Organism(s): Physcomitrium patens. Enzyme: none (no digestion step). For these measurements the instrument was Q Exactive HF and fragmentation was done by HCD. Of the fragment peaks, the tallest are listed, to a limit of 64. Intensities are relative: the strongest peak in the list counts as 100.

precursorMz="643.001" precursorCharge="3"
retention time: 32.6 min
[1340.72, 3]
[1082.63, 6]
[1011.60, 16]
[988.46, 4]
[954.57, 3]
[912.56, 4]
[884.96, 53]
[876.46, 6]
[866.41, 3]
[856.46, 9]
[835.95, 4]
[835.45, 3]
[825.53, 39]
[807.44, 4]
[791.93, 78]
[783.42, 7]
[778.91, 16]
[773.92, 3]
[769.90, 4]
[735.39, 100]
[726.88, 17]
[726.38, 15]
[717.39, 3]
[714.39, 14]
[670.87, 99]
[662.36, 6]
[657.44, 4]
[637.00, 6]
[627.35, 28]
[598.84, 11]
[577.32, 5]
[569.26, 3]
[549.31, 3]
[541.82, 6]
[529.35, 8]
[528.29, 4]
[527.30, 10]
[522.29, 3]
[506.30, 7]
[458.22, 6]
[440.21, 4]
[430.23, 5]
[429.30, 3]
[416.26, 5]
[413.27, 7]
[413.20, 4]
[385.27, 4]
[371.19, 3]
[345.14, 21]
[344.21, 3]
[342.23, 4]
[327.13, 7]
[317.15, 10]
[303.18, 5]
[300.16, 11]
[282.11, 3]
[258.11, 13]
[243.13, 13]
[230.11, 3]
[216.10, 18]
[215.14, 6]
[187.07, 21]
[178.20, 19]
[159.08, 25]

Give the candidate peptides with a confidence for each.
#1 SAGELESGNAGEPAKLIRQ | firm, 99%

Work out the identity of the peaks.
| m/z | ion |
|---|---|
| 159.08 | b2 |
| 187.07 | int(GE) |
| 215.14 | int(EL-CO) |
| 216.10 | b3 |
| 243.13 | int(EL) |
| 258.11 | int(AGE) |
| 300.16 | int(GEL) |
| 303.18 | y2 |
| 317.15 | a4 |
| 327.13 | b4-H2O |
| 345.14 | b4 |
| 371.19 | int(AGEL) |
| 413.27 | y7 2+ |
| 416.26 | y3 |
| 430.23 | a5 |
| 440.21 | b5-H2O |
| 458.22 | b5 |
| 506.30 | y9 2+ |
| 529.35 | y4 |
| 541.82 | y10 2+ |
| 569.26 | b6-H2O |
| 598.84 | y11 2+ |
| 627.35 | y12 2+ |
| 637.00 | precursor-H2O 3+ |
| 657.44 | y5 |
| 662.36 | y13-NH3 2+ |
| 670.87 | y13 2+ |
| 726.38 | y14-H2O 2+ |
| 726.88 | y14-H2O 2+ isotope |
| 735.39 | y14 2+ |
| 783.42 | y15-NH3 2+ |
| 791.93 | y15 2+ |
| 825.53 | y7 |
| 856.46 | y16 2+ |
| 876.46 | y17-NH3 2+ |
| 884.96 | y17 2+ |
| 954.57 | y8 |
| 1011.60 | y9 |
| 1082.63 | y10 |
| 1340.72 | y13 |